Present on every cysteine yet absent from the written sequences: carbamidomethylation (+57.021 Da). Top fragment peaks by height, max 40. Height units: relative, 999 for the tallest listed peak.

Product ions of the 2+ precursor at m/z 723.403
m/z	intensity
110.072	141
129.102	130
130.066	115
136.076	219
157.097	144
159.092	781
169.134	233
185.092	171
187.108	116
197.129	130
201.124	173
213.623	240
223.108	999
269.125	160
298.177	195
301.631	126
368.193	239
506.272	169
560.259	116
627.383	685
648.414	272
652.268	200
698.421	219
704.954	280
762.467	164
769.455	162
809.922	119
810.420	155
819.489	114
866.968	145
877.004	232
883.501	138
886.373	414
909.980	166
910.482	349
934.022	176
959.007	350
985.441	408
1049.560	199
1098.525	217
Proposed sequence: SLPVTDTLIPSFR
Posterior probability: 55%
Measured neutral mass: 1444.791 Da
Assignments: 506.272: y4, 1049.560: y9, 201.124: b2, 298.177: b3

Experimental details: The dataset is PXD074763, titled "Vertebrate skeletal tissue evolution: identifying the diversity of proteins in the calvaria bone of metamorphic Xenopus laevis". The sample material stems from Xenopus laevis. Digest: trypsin. The spectra come from Q Exactive HF-X, and fragmentation was by HCD.